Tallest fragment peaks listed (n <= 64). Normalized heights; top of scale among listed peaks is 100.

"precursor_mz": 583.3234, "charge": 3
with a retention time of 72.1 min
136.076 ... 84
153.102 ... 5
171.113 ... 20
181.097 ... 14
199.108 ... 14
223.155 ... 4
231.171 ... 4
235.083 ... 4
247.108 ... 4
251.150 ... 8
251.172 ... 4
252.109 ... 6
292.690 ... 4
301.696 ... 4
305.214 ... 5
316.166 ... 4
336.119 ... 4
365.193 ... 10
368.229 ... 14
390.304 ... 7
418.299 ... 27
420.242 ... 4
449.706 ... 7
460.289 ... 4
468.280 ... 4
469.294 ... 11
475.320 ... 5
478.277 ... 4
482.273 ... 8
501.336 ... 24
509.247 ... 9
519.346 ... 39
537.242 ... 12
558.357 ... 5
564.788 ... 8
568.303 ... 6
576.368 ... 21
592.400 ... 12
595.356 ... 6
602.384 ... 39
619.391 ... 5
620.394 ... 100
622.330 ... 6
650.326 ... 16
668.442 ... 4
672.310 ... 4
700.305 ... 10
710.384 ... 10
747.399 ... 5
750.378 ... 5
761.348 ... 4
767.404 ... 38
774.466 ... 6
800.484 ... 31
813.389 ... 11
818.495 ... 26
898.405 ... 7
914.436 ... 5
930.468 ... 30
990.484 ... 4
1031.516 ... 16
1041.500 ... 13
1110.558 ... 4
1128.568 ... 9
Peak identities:
y2 231.171
y3 368.229
y4 482.273
y5 595.356
y6 710.384
y7 767.404
y8 930.468
y9 1031.516
y10 1128.568
y10 2+ 564.788
b1 418.299
b2 519.346
b3 620.394
b5 818.495
y7-NH3 750.378
y10-H2O 1110.558
b2-H2O 501.336
b3-H2O 602.384
b5-H2O 800.484
a1 390.304
a3 592.400
int. TP-CO 171.113
int. TP-H2O 181.097
int. TP 199.108
int. HL-CO 223.155
int. HL 251.150
int. NH 252.109
int. YGD 336.119
int. LNH 365.193
int. LNHL 478.277
immonium Y 136.076
tag ion 305.214
Candidate sequences:
1) (+304.21)-LTTPTYGDLNHLV 99%
PTMs: a TMTpro tag on the N-terminus
Elemental formula: C73[13C]7H127N17[15N]2O24
Calculated monoisotopic mass: 1746.9477 Da
Precursor mass error: +0.4 ppm
Intensity explained: 75%
Bonds covered: 11 of 12
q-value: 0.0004
Cleavage: one end was not made by the enzyme
Residues whose order the peaks leave open: L12-V13

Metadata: Sample from Mus musculus. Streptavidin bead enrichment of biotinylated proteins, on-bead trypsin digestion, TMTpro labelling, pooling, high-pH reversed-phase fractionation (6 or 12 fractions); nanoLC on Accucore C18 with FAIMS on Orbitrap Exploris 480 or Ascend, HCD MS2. Sample details: extract: streptavidin-enriched biotinylated proteins; fraction: fraction 6. The digesting enzyme was trypsin. Dissociation method: HCD.